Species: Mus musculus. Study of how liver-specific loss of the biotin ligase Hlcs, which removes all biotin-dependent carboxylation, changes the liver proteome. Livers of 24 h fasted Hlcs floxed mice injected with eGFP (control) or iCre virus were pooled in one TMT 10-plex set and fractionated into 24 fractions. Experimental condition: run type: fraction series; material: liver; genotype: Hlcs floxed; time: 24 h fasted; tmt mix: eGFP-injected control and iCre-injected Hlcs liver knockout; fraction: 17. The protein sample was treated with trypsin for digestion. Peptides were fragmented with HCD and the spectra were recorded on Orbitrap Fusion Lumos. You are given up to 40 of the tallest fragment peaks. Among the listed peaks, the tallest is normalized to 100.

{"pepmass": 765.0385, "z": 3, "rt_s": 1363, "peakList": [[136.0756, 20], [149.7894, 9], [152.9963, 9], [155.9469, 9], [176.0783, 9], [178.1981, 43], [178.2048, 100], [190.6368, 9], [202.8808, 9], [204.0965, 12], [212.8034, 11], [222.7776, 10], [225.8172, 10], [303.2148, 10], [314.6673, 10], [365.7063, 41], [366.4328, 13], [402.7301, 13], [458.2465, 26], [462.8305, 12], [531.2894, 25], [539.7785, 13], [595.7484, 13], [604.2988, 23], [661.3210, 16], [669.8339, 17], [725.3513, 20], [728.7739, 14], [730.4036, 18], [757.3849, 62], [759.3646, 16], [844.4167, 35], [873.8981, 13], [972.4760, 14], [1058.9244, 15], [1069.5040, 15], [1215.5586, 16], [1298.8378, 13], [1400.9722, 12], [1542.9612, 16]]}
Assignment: [TMT6plex]-RAASDGQYENQSPEATSPR
Chance of being right: 90%
Not ruled out: nothing close
Monoisotopic mass: 2292.0934 Da | Intensity explained: 45% | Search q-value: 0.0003 | Neutral mass: 2292.094 Da | Stretches of unproven order: R1-D5, G6-Q7, P13-E14, A15-R19
Explained peaks:
- immonium Y, 136.08
- b(5)^2+, 365.71
- b(7)^2+, 458.25
- y(5), 531.29
- b(8)^2+, 539.78
- b(9)^2+, 604.30
- b(10)^2+, 661.32
- b(11)^2+, 725.35
- b(5), 730.40
- y(7), 757.38
- precursor-NH3^3+, 759.36
- y(8), 844.42
- y(9), 972.48
- y(11), 1215.56